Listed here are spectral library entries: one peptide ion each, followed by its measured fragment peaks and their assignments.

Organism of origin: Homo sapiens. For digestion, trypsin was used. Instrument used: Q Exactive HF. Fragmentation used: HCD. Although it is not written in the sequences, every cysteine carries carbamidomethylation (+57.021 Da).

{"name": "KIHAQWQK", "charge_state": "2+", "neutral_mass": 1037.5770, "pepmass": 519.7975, "ions": [[120.081,0.09],[129.102,0.56,"y1-H2O"],[130.065,0.02],[130.087,0.08,"y1-NH3"],[136.076,0.13],[143.117,0.05],[147.113,0.14,"y1"],[149.045,0.27],[159.092,0.05,"imm. W"],[166.061,0.04],[167.055,0.15],[175.119,0.16],[187.108,0.07],[195.087,0.03],[197.165,0.05],[200.103,0.03],[209.104,0.05],[221.084,0.07],[221.140,0.02],[223.063,0.06],[224.175,0.03,"b2-H2O"],[225.042,0.03],[234.098,0.03],[237.135,0.05],[239.094,0.06],[240.134,0.07],[242.186,0.03,"b2"],[249.159,0.04],[251.150,0.03],[252.108,0.10],[257.161,0.03,"y2-H2O"],[258.144,0.07,"y2-NH3"],[265.118,0.05],[280.104,0.11],[281.051,0.34],[293.112,0.04],[299.061,1.00],[303.214,0.06],[303.966,0.07],[315.145,0.03],[319.153,0.03],[326.965,0.03],[337.161,0.03],[341.017,0.04],[344.171,0.03],[344.976,0.24],[359.028,0.12],[373.222,0.08],[377.193,0.17],[379.246,0.04,"b3"],[390.693,0.03,"y6-NH3^2"],[391.227,0.03],[399.206,0.23,"y6^2"],[405.187,0.26],[415.036,0.23],[426.720,0.10],[434.213,0.06],[435.232,0.16],[437.743,0.03],[438.227,0.02,"b7-NH3^2"],[446.741,0.03,"b7^2"],[455.748,0.03,"y7^2"],[461.251,0.06,"y3"],[462.209,0.68],[464.264,0.03],[465.262,0.03],[470.233,0.06],[491.236,0.26],[501.226,0.03],[502.242,0.04],[502.762,0.03],[510.743,0.06],[511.285,0.07,"precursor-NH3^2"],[523.240,0.05],[546.343,0.03],[578.336,0.03,"b5"],[589.310,0.04,"y4"],[650.326,0.03],[651.317,0.09],[652.312,0.04],[660.347,0.13,"y5"],[744.435,0.04],[745.442,0.09],[762.344,0.06],[764.421,0.05,"b6"],[765.382,0.05],[779.372,0.05],[780.372,0.16,"y6-NH3"],[781.365,0.04],[797.406,0.23,"y6"],[802.403,0.07],[823.353,0.03],[852.423,0.03],[874.474,0.03,"b7-H2O"],[875.452,0.03,"b7-NH3"],[892.458,0.03],[893.464,0.03,"y7-NH3"],[908.403,0.03],[909.415,0.14],[910.487,0.08,"y7"]]}
Est. probability: 99%

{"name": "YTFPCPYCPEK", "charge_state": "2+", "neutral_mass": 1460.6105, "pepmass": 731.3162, "ions": [[120.081,0.50,"imm. F"],[129.102,0.34,"y1-H2O"],[130.086,0.10,"y1-NH3"],[133.043,0.06,"imm. C(cam)"],[136.076,0.50,"imm. Y"],[143.118,1.00],[147.113,0.18,"y1"],[155.082,0.11],[171.113,0.54],[175.119,0.13],[183.077,0.06],[192.102,0.09],[200.103,0.21],[200.138,0.06],[204.134,0.06],[209.104,0.07],[217.136,0.12],[226.082,0.09],[226.155,0.06],[228.134,0.09],[230.099,0.08],[237.123,0.19,"a2"],[242.150,0.28],[244.093,0.17],[245.130,0.08],[247.107,0.38,"b2-H2O"],[254.149,0.08],[258.089,0.27],[265.118,0.19,"b2"],[270.181,0.11],[272.172,0.12],[286.661,0.07],[297.119,0.09],[303.959,0.07],[313.187,0.06],[328.161,0.08],[336.197,0.10],[340.151,0.10],[341.219,0.12],[357.174,0.09],[373.210,0.16,"y3"],[394.176,0.14,"b3-H2O"],[400.267,0.37],[405.160,0.06,"internal FPC"],[411.184,0.06],[421.153,0.12,"internal CPY"],[425.177,0.07],[445.277,0.07],[477.197,0.09,"y7^2"],[493.206,0.14],[525.227,0.07],[525.724,0.28,"y8^2"],[533.236,0.13,"y4"],[539.264,0.06],[557.277,0.06],[572.314,0.25],[573.310,0.12],[592.277,0.11],[599.260,0.13,"y9^2"],[606.339,0.06],[631.342,0.15],[658.307,0.07],[671.387,0.24],[678.235,0.10,"internal PCPYC"],[693.844,0.08],[702.381,0.13],[703.373,0.10],[704.396,0.06],[714.349,0.06],[720.336,0.10],[721.856,0.10],[722.353,0.11],[751.366,0.06],[786.415,0.18],[793.356,0.58,"y6"],[803.703,0.06],[804.053,0.07],[804.381,0.06],[814.422,0.06],[819.397,0.15],[831.450,0.06],[885.482,0.14],[902.484,0.09],[917.463,0.15],[917.784,0.09],[918.117,0.08],[919.487,0.06],[951.944,0.06],[953.384,0.13,"y7"],[1014.527,0.14],[1033.519,0.13],[1050.435,0.57,"y8"],[1064.518,0.10],[1066.542,0.08],[1104.533,0.10],[1145.606,0.06],[1197.513,0.12,"y9"],[1200.604,0.24],[1249.617,0.09],[1363.668,0.10]]}
Est. probability: 99%

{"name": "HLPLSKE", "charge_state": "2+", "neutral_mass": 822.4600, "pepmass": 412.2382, "ions": [[120.081,0.27],[129.091,0.03],[129.102,0.93],[129.114,0.03],[130.086,0.19],[136.076,0.28],[138.066,0.06],[143.118,0.03],[147.113,0.27],[148.060,0.09,"y1"],[154.097,0.03],[155.081,0.07],[157.133,0.03],[158.092,0.03],[159.113,0.03],[166.061,0.03],[173.128,0.07],[175.119,0.28],[178.134,0.10],[180.622,0.03],[183.112,0.05],[183.149,0.08],[185.165,0.15],[186.123,0.03],[197.128,0.05],[197.165,0.04],[198.124,0.06],[199.108,0.03],[201.122,0.09],[204.135,0.03],[209.103,0.03],[211.143,0.10],[212.880,0.10],[216.134,0.35],[223.155,0.97,"a2"],[226.118,0.03],[227.115,0.06],[229.119,0.04],[234.145,0.04],[235.144,0.10],[244.166,0.03],[247.107,0.04],[249.097,0.04],[249.125,0.03],[251.150,1.00,"b2"],[252.107,0.03],[258.144,0.04,"y2-H2O"],[267.107,0.11],[272.170,0.05],[276.155,0.19,"y2"],[280.164,0.03,"internal PLS-H2O"],[288.203,0.07],[289.159,0.03],[298.140,0.03],[298.175,0.14,"internal PLS"],[303.981,0.07],[306.165,0.03],[327.170,0.03],[330.181,0.04],[345.176,0.04,"y3-H2O"],[347.714,0.07],[357.160,0.04],[360.226,0.04],[363.185,0.24,"y3"],[365.193,0.04],[373.210,0.05],[375.144,0.06],[384.297,0.03],[394.222,0.03],[394.718,0.03],[395.206,0.06],[400.266,0.03],[406.740,0.08],[425.262,0.08],[426.276,0.17],[428.260,0.03],[444.282,0.03],[461.286,0.06,"b4"],[475.265,0.03],[476.267,0.06,"y4"],[499.333,0.06],[504.229,0.03],[519.788,0.12],[530.313,0.07,"b5-H2O"],[537.310,0.03],[540.281,0.03],[546.300,0.11],[548.320,0.04,"b5"],[555.312,0.06,"y5-H2O"],[560.281,0.08],[573.225,0.04],[573.324,0.56,"y5"],[583.342,0.03],[611.327,0.17],[659.350,0.03],[675.338,0.03],[686.408,0.06,"y6"],[691.323,0.05],[712.324,0.04],[725.420,0.04]]}
Est. probability: 85%
Could also be: HLPSLEK, 15%